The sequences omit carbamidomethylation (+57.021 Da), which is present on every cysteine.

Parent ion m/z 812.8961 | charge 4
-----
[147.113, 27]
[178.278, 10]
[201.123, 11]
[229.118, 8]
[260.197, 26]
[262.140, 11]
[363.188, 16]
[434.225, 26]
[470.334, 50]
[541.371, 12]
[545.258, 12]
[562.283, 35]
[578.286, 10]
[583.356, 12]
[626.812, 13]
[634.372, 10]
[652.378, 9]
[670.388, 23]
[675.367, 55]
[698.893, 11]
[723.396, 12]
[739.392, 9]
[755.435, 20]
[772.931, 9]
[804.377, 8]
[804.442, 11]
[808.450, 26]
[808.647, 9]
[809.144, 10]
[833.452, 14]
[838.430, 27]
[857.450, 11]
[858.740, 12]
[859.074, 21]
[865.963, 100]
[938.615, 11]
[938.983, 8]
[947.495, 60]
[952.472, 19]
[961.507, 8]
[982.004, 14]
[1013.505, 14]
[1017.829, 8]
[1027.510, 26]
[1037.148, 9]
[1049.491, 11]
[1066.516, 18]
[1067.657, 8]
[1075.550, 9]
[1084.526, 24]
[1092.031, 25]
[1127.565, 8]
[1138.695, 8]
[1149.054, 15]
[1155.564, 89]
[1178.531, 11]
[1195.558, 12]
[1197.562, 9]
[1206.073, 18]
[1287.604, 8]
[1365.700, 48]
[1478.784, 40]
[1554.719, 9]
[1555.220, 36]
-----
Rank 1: RALIESYQNLTRVADYCENNYIQATDK
Est. probability: 0.99
Error: -0.5 ppm
Cleavages seen: 20 of 26
Neutral mass: 3247.555 Da
Peak assignments: 147.113 = y1+, 262.140 = y2+, 363.188 = y3+, 434.225 = y4+, 545.258 = y5-NH3+, 562.283 = y5+, 583.356 = b5+, 652.378 = b6-H2O+, 670.388 = b6+, 675.367 = y6+, 723.396 = b12++, 772.931 = b13++, 804.377 = b20+++, 808.450 = b14++, 808.647 = precursor-NH3++++, 833.452 = b7+, 838.430 = y7+, 857.450 = b15-NH3++, 858.740 = b21+++, 859.074 = b21+++ isotope, 865.963 = b15++, 938.983 = b16-NH3++, 947.495 = b16++, 952.472 = y8+, 961.507 = b8+, 1027.510 = b17++, 1049.491 = y9-NH3+, 1066.516 = y9+, 1075.550 = b9+, 1092.031 = b18++, 1149.054 = b19++, 1178.531 = y10-NH3+, 1195.558 = y10+, 1197.562 = b20-NH3++, 1206.073 = b20++, 1287.604 = b21++

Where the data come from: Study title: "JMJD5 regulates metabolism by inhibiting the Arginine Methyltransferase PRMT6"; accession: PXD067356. The study's record names Homo sapiens and Mus musculus. Proteins were cut into peptides with trypsin. MS/MS on Orbitrap Fusion Lumos, fragmentation by HCD.